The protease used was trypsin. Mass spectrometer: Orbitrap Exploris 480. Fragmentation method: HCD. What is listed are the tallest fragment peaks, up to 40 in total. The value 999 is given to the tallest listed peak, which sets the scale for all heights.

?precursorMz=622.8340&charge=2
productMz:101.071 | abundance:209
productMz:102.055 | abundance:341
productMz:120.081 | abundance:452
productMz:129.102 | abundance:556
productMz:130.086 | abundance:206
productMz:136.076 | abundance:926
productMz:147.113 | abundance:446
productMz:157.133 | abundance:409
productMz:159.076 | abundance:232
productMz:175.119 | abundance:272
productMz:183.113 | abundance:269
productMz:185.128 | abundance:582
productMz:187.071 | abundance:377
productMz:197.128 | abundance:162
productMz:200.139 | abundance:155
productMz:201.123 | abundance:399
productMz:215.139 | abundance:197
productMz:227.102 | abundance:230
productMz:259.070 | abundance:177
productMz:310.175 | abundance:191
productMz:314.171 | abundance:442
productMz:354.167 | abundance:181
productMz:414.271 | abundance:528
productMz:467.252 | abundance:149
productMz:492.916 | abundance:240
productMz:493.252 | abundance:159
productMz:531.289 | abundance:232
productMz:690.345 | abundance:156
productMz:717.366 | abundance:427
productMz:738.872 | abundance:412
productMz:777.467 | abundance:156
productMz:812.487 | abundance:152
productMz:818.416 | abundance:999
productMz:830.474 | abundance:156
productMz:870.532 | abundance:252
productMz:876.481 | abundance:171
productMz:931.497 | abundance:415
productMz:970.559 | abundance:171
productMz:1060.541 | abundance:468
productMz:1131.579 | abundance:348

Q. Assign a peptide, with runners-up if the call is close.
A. IAEITWEQVR - near certain, 99%

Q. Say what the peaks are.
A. 101.071 (Imm-Q); 102.055 (Imm-E); 157.133 (a2); 175.119 (y1); 185.128 (b2); 314.171 (b3); 531.289 (y4); 717.366 (y5); 818.416 (y6); 931.497 (y7); 1060.541 (y8); 1131.579 (y9)